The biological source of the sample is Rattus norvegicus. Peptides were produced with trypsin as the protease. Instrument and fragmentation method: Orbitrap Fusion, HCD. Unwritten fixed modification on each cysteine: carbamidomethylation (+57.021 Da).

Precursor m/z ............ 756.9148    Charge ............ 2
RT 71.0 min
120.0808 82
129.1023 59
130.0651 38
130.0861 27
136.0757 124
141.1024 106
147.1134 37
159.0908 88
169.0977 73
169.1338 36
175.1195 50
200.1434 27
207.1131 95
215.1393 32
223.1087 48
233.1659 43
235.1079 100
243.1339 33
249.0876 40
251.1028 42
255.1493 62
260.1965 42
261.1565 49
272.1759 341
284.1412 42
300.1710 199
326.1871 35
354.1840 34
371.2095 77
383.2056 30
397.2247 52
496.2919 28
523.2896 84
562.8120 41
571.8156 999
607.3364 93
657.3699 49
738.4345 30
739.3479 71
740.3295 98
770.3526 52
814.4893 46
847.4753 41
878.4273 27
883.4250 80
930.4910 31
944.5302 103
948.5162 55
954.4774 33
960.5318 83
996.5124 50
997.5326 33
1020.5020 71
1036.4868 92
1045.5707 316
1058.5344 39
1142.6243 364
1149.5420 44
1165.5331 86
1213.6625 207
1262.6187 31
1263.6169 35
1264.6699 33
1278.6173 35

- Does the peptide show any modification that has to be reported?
  The answer is no.

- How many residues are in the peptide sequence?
  14 amino acid residues.

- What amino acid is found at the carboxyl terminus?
  K = lysine.

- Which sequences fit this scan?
  1) WIAPPTGTGCVILK [99%]

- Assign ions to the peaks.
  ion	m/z
y1-H2O	129.1023
y1-NH3	130.0861
internal AP-CO	141.1024
y1	147.1134
immonium W	159.0908
internal AP	169.0977
y2	260.1965
a2	272.1759
b2	300.1710
b3	371.2095
y10^2+	523.2896
y11-H2O^2+	562.8120
y11^2+	571.8156
y12^2+	607.3364
y8	847.4753
y9	948.5162
y10	1045.5707
y11	1142.6243
y12	1213.6625

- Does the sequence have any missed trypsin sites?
  No site was missed.

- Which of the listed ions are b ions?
  b2 and b3.

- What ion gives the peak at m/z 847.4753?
  At m/z 847.4753 the ion is y8, which denotes the last 8 residues (GTGCVILK), charge 1+.

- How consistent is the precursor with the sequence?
  The calculated m/z comes out at 756.9158, for an error of -1.3 ppm.